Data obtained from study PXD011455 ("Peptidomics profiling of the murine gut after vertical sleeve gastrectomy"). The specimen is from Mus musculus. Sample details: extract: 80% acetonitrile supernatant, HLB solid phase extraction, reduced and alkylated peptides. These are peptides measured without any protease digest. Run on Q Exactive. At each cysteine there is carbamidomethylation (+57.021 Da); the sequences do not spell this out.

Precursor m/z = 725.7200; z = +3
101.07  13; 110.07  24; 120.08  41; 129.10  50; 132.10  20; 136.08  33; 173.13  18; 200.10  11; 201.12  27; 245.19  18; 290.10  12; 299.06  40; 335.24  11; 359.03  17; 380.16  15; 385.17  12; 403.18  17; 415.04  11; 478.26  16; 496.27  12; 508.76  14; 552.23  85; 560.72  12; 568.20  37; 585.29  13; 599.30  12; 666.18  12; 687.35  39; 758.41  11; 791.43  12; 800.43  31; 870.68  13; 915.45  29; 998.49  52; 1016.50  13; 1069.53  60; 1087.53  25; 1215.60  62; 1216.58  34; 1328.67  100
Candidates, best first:
1. (+42.01)-AEHPPLLDTAQILSSDISLL - 99%
Elemental formula: C97H159N23O33 | Calculated monoisotopic mass: 2174.1471 Da | Mass error: -4.1 ppm | Protein match: Fibronectin type-III domain-containing protein 3A (Fndc3a, Q8BX90) | Location: 2-21
Labelled peaks: 1215.60 -> b11+; 1069.53 -> b10-H2O+; 998.49 -> b9-H2O+; 687.35 -> b6+; 800.43 -> b7+; 915.45 -> b8+; 201.12 -> internal LS; 1087.53 -> b10+; 110.07 -> imm(H); 132.10 -> y1+; 173.13 -> internal LS-CO; 245.19 -> y2+; 403.18 -> internal LSSD; 380.16 -> b3+; 508.76 -> b9++; 101.07 -> imm(Q); 1016.50 -> b9+; 290.10 -> internal SSD; 599.30 -> b11-H2O++; 200.10 -> internal AQ